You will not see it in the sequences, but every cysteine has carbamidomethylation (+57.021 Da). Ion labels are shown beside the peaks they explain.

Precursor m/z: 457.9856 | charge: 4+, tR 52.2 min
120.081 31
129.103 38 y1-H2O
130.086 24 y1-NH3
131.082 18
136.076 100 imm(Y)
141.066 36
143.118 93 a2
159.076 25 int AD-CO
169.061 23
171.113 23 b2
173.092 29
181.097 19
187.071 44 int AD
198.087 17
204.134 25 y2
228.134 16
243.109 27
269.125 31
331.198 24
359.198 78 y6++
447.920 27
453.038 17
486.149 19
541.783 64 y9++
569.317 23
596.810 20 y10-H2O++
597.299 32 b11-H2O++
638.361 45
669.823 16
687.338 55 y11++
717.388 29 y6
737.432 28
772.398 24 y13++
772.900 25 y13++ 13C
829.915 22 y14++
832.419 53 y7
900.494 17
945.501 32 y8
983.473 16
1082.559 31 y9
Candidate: VADGIYQHIDVREEGK (99%)
Modifications: none
Monoisotopic mass: 1827.9115 Da
Error: +1.0 ppm
Species: Trichoplusia ni
Order not fixed by the main ion series: V1-A2, G4-I5, Y6-Q7, V11-E14, G15-K16

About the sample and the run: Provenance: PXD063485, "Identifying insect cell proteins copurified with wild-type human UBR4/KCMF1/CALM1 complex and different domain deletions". Source species: Trichoplusia ni. Recorded for this sample: strain: High Five cells; material: purified recombinant human UBR4/KCMF1/CALM1 complex with copurified insect proteins; extract: HisTrap affinity and size-exclusion purification. The protease used was trypsin. The peptide ions were fragmented by HCD; the mass spectrometer was Orbitrap Exploris 480.